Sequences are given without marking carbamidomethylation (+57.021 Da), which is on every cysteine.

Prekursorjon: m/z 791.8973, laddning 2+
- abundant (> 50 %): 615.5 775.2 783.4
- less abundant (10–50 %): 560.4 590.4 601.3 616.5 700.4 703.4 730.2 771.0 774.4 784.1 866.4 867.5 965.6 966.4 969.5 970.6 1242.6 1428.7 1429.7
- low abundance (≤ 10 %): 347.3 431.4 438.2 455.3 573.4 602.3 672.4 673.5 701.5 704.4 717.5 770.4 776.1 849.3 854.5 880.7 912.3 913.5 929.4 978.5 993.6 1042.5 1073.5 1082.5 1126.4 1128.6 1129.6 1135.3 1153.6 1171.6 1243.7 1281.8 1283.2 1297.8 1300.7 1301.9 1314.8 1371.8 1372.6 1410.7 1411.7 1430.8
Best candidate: (+26)-KGENYVYINEATR
Confidence in the match: 90%
Close rivals: none
Precursor error: +0.8 ppm; Cleavages seen: 8 of 12; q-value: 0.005; Measured neutral mass: 1581.780 Da; Order not fixed by the main ion series: G2-E3, N9-E10, A11-R13
Ion assignments:
y3: 347.3
y5: 590.4
y6: 703.4
y7: 866.4
y8: 965.6
y9: 1128.6
y10: 1242.6
y12: 1428.7
b4: 455.3
b6: 717.5
b8: 993.6
y12-H2O: 1410.7
y12-NH3: 1411.7
b4-NH3: 438.2
b5-NH3: 601.3
b6-NH3: 700.4
b5-NH3 isotope: 602.3
b6-NH3 isotope: 701.5
y6 isotope: 704.4
y7 isotope: 867.5
y8 isotope: 966.4
y9 isotope: 1129.6
y10 isotope: 1243.7
y12 isotope: 1429.7

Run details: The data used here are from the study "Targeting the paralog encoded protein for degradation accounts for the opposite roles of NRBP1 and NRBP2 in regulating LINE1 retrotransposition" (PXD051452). Source species: Homo sapiens. Sample conditions: strain: MCF-7; material: cells; extract: immunoprecipitate, in-gel trypsin digest. The protease used was trypsin. Low-resolution MS/MS; allow 0.5 m/z on fragment masses.